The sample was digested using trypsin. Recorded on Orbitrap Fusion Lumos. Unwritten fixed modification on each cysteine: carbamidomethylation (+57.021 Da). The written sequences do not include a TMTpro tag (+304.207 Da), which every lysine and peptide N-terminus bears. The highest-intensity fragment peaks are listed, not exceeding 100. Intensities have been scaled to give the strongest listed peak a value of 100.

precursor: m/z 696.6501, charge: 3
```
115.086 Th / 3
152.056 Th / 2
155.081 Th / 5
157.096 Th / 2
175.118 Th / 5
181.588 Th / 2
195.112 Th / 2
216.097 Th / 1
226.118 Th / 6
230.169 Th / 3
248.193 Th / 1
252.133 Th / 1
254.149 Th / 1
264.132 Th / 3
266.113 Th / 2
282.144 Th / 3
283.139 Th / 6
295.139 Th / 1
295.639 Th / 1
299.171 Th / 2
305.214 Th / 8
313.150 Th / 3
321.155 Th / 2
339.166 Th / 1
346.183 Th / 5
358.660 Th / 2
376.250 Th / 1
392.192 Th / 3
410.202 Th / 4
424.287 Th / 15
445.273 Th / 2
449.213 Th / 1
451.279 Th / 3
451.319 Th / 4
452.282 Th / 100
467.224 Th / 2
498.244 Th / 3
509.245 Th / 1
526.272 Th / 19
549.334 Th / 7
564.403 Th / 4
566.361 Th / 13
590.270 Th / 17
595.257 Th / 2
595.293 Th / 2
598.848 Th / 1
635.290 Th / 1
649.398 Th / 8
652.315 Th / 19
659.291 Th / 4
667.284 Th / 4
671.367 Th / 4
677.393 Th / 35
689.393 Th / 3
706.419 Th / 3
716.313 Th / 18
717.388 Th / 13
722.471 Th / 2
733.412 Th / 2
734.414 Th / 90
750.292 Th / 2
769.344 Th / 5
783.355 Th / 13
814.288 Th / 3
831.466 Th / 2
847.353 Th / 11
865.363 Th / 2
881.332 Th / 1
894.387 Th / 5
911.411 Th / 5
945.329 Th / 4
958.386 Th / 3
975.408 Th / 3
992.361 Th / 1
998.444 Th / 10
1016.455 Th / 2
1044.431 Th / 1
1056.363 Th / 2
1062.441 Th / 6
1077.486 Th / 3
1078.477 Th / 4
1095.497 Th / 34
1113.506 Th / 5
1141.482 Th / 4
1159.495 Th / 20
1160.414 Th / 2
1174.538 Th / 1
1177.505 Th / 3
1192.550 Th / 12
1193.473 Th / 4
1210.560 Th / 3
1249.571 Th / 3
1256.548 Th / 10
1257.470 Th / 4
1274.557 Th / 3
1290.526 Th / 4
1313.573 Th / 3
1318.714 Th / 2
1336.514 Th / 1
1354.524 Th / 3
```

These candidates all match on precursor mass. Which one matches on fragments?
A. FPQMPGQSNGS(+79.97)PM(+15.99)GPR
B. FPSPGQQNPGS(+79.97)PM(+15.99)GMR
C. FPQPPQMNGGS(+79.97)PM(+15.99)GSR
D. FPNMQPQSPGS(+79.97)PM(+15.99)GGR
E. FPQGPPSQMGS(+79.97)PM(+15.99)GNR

E - FPQGPPSQMGS(+79.97)PM(+15.99)GNR.

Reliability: almost certain, 99%
Fragment annotation:
ion	m/z
int(GP)	155.081
y1	175.118
int(PP)	195.112
int(SQ)	216.097
int(PQ)	226.118
int(GPP)	252.133
int(PPS-H2O)	264.132
int(PPS)	282.144
int(PQG)	283.139
int(PSQ-H2O)	295.139
y5 2+	295.639
whole tag	305.214
int(PSQ)	313.150
int(GPPS)	339.166
y3	346.183
y7-H3PO4 2+	358.660
int(PPSQ)	410.202
a1	424.287
b1	452.282
y5-CH4SO	526.272
b2	549.334
y5	590.270
a3	649.398
y6-H3PO4	659.291
b3	677.393
a4	706.419
y7-H3PO4	716.313
b4-NH3	717.388
b4	734.414
y7-CH4SO	750.292
y7	814.288
b5	831.466
y8-H3PO4	847.353
y8-CH4SO	881.332
y8	945.329
y9-H3PO4	975.408
y9-NH3	1056.363
y10-H3PO4	1062.441
y11-H3PO4	1159.495
y10	1160.414
y11-CH4SO	1193.473
y12-H3PO4	1256.548
y11	1257.470
y12-CH4SO	1290.526
y13-H3PO4	1313.573
y12-H2O	1336.514
y12	1354.524